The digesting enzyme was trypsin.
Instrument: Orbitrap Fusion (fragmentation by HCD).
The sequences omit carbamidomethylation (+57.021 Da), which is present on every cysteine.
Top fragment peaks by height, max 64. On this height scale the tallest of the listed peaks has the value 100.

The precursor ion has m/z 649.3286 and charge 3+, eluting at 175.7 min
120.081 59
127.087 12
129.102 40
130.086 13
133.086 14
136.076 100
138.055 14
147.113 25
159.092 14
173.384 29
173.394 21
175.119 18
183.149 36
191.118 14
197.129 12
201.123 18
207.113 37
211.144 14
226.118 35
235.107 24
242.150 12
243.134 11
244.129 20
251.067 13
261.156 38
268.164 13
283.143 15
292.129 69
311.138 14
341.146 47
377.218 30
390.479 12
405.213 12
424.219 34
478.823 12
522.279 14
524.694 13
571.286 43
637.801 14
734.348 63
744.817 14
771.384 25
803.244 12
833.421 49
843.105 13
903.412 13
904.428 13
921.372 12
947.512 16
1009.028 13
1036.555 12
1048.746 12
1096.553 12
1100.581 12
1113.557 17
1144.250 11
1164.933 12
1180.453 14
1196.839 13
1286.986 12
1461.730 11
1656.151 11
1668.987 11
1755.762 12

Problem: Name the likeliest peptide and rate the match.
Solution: AYGLPQDTGPLVYFYNK
Conf.: 99%

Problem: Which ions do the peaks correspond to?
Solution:
  147.113 y1
  261.156 y2
  424.219 y3
  571.286 y4
  734.348 y5
  833.421 y6
  522.279 y8++
  1100.581 y9
  771.384 y13++
  235.107 b2
  292.129 b3
  405.213 b4
  903.412 b9
  1113.557 b11
  129.102 y1-H2O
  130.086 y1-NH3
  244.129 y2-NH3
  207.113 a2
  377.218 a4
  183.149 int. LP-CO
  211.144 int. LP
  226.118 int. PQ
  268.164 int. GLP
  283.143 int. YF-CO
  311.138 int. YF
  341.146 int. PQD
  120.081 imm F
  136.076 imm Y

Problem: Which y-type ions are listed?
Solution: y1, y2, y3, y4, y5, y6, y8, y9 and y13.

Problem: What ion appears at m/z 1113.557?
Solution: The peak at m/z 1113.557 is b11: the first 11 residues (AYGLPQDTGPL), charge 1+.